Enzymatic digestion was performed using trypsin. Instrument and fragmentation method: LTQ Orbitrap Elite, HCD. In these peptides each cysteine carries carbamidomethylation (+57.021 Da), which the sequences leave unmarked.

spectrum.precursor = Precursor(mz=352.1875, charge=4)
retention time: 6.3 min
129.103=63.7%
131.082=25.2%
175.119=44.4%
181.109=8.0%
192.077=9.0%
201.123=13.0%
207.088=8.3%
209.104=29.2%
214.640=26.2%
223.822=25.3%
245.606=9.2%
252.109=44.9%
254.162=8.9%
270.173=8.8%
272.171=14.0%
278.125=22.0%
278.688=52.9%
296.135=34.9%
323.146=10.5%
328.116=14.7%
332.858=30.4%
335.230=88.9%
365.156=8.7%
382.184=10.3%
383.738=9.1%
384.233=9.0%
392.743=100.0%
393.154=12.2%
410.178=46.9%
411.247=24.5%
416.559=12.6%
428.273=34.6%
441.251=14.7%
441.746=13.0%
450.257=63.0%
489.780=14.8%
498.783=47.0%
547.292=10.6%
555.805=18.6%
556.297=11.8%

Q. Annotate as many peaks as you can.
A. {"y1+ +R": 175.12, "y3+ +PR": 428.27, "y3++": 214.64, "y4++ +K": 278.69, "y5++ +I": 335.23, "y5+++": 223.82, "y6++ +D": 392.74, "y7++ +D": 450.26, "y8++ +P": 498.78, "y8+++": 332.86, "y9++ +N": 555.81, "y10+++ +H": 416.56, "b3+ +SAH": 296.14, "b4+ +N": 410.18, "y3-NH3+": 411.25, "y4-NH3++": 270.17, "y6-H2O++": 383.74, "y6-NH3++": 384.23, "y7-H2O++": 441.25, "y7-NH3++": 441.75, "y8-H2O++": 489.78, "y9-NH3++": 547.29, "b3-H2O+": 278.13, "b4-NH3+": 393.15, "b5-NH3++": 245.61, "a2+": 131.08, "a4+": 382.18, "int AH-CO": 181.11, "int AH": 209.10, "int HN": 252.11, "int PR": 254.16, "int AHN": 323.15, "int PDD": 328.12}

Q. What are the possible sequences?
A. SAHNPDDIKPRR
Match confidence: very high

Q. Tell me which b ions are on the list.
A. b3 and b4.

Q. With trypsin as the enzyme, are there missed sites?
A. Cleavage was missed after R11, for a total of 1.